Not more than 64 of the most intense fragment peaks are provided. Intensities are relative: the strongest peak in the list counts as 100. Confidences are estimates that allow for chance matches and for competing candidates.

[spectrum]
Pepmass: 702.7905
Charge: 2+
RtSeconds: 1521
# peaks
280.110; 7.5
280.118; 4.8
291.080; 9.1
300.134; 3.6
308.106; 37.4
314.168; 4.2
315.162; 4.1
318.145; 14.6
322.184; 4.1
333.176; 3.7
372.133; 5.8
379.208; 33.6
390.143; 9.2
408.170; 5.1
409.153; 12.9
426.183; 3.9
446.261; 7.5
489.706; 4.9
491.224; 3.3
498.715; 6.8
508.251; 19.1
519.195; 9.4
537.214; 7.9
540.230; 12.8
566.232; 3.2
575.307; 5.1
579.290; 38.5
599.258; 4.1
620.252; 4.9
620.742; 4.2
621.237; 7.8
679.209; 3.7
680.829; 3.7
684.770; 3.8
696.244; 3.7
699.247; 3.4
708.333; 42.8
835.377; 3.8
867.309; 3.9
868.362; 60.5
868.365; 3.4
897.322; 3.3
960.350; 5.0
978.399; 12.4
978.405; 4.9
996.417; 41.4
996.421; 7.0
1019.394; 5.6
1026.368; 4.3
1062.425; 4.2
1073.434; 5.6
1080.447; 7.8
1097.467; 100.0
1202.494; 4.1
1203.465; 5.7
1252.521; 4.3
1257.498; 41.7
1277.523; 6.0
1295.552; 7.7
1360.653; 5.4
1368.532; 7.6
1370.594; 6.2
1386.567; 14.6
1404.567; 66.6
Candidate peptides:
  FC(cam)TQC(cam)EAEGFR (prob. 99%)
Elemental formula: C58H85N17O20S2 | Monoisotopic mass: 1403.5598 Da | Bond coverage: 9 of 10 | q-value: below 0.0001 | Neutral mass: 1403.566 Da | Order not shown by the fragments: F10-R11
Peak labels:
1097.467  y9
1404.567  prec
868.362  y7
708.333  y6
1257.498  y10
579.290  y5
308.106  b2
379.208  y3
508.251  y4
409.153  b3
540.230  y9-H2O++
519.195  b4-H2O
390.143  int. C(cam)TQ
537.214  b4
1080.447  y9-NH3
280.110  a2
996.421  y8
498.715  y8++
372.133  int. C(cam)TQ-H2O
978.405  y8-H2O
489.706  y8-H2O++
620.252  y10-H2O++
1026.368  b8
620.742  y10-NH3++
322.184  y2
491.224  y4-NH3
897.322  b7

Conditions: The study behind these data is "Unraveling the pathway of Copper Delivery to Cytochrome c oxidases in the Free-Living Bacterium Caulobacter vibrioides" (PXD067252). Sample origin: Caulobacter vibrioides NA1000. Digestion of the proteins employed trypsin. Instrument = timsTOF Pro.